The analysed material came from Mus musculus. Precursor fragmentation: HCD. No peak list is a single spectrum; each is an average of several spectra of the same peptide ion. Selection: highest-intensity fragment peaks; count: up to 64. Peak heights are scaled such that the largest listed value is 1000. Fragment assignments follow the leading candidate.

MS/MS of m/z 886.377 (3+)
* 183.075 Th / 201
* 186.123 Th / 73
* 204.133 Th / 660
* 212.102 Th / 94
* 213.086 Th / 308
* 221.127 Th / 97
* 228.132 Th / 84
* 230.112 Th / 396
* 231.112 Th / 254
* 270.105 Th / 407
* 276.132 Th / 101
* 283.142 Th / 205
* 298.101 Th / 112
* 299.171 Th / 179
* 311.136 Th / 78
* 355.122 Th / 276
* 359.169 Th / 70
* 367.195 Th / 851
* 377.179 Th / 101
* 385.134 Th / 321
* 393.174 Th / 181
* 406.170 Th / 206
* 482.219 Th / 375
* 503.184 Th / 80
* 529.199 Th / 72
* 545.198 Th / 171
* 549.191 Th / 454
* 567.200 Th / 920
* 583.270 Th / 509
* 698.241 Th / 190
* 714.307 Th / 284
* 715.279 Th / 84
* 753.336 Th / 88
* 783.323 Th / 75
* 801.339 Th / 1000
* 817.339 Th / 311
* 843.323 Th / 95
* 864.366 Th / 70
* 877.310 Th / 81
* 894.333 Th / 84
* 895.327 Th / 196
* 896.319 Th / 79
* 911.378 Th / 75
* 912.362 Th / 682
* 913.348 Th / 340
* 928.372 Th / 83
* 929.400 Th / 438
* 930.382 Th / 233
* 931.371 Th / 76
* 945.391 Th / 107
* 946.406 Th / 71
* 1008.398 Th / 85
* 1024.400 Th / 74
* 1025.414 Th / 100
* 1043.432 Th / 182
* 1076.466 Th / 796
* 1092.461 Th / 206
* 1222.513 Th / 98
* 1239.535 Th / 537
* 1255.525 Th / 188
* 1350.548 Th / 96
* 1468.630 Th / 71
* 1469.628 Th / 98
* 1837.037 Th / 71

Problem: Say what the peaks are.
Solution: 204.133 -> y2 | 367.195 -> y3 | 482.219 -> y4 | 583.270 -> y5 | 714.307 -> y6 | 801.339 -> y7 | 929.400 -> y8 | 1076.466 -> y9 | 1239.535 -> y10 | 1468.630 -> y12 | 183.075 -> b2 | 298.101 -> b3 | 355.122 -> b4 | 567.200 -> b6 | 186.123 -> y2-H2O | 783.323 -> y7-H2O | 911.378 -> y8-H2O | 912.362 -> y8-NH3 | 1350.548 -> y11-NH3 | 549.191 -> b6-H2O | 1024.400 -> b10-H2O | 270.105 -> a3 | 212.102 -> internal TQ-H2O | 213.086 -> internal PD | 230.112 -> internal TQ | 276.132 -> internal FQ | 283.142 -> internal YF-CO | 311.136 -> internal YF | 359.169 -> internal FTQ-H2O | 377.179 -> internal FTQ | 385.134 -> internal DGPD | 393.174 -> internal TQY | 1469.628 -> y12 M+1

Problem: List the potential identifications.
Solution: Q(-17.03)ADGPDM(+15.99)QSLFTQYFQSMTDYGK
Estimated confidence: almost certain, 98%

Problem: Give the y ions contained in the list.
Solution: y2, y3, y4, y5, y6, y7, y8, y9, y10 and y12.